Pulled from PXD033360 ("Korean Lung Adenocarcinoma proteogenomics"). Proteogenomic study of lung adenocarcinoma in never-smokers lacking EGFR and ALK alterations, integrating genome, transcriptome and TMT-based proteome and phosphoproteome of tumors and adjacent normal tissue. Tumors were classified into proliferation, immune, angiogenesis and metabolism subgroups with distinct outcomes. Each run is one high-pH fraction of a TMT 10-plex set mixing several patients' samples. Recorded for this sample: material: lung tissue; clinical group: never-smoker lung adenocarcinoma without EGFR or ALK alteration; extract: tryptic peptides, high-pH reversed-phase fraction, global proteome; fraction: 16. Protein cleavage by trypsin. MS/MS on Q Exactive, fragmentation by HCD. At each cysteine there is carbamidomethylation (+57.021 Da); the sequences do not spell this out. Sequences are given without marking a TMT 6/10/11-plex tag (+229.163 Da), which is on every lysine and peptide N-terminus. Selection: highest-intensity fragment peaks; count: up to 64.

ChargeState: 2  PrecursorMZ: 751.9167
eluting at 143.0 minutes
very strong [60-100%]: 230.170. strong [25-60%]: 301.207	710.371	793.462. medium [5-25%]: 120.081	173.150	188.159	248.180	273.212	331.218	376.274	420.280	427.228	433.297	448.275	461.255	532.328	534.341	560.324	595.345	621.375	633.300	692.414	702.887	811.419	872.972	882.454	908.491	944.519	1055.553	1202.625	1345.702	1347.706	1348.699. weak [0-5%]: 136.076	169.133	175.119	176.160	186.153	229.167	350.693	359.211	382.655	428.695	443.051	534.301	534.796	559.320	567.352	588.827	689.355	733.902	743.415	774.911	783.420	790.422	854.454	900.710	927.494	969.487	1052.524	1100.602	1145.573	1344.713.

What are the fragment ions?
376.274 y1 +K; 433.297 y2 +G; 534.341 y3 +T; 621.375 y4 +S; 692.414 y5 +A; 793.462 y6 +T; 908.491 y7 +D; 1055.553 y8 +F; 1202.625 y9 +F; 301.207 b1 +A; 448.275 b2 +F; 595.345 b3 +F; 710.371 b4 +D; 811.419 b5 +T; 882.454 b6 +A; 969.487 b7 +S; 1052.524 b8-H2O; 273.212 a1; 420.280 a2; 567.352 a3; 783.420 a5; 120.081 F immonium; 230.170 tag ion

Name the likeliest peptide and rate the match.
AFFDTASTGK
Assignment confidence: 99%

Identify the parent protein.
Fibrinogen alpha chain (FGA, P02671), residues 518 to 527.

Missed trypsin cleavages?
The peptide contains none.